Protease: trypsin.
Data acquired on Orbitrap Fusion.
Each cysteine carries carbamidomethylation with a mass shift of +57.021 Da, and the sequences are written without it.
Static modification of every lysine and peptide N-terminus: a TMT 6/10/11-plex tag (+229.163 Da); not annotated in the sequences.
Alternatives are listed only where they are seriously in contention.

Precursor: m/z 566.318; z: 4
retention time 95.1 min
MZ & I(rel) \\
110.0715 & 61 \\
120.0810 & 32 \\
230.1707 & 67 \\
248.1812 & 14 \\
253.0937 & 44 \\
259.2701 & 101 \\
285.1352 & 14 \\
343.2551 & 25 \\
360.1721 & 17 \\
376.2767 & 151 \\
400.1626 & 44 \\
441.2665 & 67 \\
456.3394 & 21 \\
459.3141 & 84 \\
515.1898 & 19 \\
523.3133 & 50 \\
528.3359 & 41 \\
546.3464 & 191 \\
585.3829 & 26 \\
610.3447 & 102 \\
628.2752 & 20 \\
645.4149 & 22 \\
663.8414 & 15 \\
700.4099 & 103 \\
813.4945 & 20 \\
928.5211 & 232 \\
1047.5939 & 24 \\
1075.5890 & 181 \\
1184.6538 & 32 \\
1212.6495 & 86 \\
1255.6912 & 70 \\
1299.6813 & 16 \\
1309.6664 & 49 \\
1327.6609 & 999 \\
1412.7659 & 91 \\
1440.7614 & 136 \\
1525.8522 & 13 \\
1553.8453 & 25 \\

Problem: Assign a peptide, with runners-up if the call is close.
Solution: ILEDLDFHDIIVSM(ox)K (secure, 99%)

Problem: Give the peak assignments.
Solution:
Imm-H: 110.0715
Imm-F: 120.0810
intact tag: 230.1707
internal-HD: 253.0937
internal-FH: 285.1352
b1: 343.2551
y1: 376.2767
internal-DFH: 400.1626
b2: 456.3394
y2-CH4SO: 459.3141
internal-DFHD: 515.1898
y2: 523.3133
y3-CH4SO: 546.3464
b3: 585.3829
y3: 610.3447
y4-CH4SO: 645.4149
b4: 700.4099
b5: 813.4945
b6: 928.5211
a7: 1047.5939
b7: 1075.5890
a8: 1184.6538
b8: 1212.6495
b9-H2O: 1309.6664
a10: 1412.7659
b10: 1440.7614
a11: 1525.8522
b11: 1553.8453

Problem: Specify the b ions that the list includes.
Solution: b1, b2, b3, b4, b5, b6, b7, b8, b10 and b11.

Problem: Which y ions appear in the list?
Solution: y1, y2 and y3.